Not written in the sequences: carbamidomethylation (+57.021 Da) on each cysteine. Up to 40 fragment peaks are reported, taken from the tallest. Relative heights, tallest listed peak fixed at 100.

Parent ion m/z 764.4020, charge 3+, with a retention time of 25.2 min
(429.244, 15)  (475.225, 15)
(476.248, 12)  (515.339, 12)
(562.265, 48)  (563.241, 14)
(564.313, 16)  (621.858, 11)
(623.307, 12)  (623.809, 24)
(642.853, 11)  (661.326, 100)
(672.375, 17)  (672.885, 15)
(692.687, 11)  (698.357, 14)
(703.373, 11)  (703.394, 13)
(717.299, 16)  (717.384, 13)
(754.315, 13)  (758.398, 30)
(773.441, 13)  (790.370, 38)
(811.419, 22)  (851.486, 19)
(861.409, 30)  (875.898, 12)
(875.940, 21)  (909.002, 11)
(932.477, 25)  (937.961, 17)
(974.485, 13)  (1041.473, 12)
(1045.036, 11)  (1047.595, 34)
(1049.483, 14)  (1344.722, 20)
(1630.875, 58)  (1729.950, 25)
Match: VVQTLETKFPVTSAEVSQDGR
Estimated probability: 99%
Mods: none | Calculated monoisotopic mass: 2290.1805 Da | Precursor error: +1.6 ppm | Bond coverage: 12 of 20 | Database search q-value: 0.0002
Annotated peaks: 475.225 y4 | 562.265 y5 | 621.858 b11++ | 623.307 y12++ | 661.326 y6 | 672.375 b12++ | 698.357 y19+++ | 758.398 precursor-H2O+++ | 790.370 y7 | 811.419 y15++ | 861.409 y8 | 875.940 y16++ | 909.002 b17++ | 932.477 y17++ | 974.485 y18-NH3++ | 1049.483 y10 | 1630.875 b15 | 1729.950 b16

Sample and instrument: This one is from Nicotiana benthamiana. Sample details: material: leaf; treatment: TurboID-EYFP-p14 (bait); extract: streptavidin enrichment of biotinylated proteins; dose: 200 µM biotin; time: 40 h post-infiltration plus 6 h biotin; method: timsTOF Pro 2, DDA. Protein cleavage by trypsin.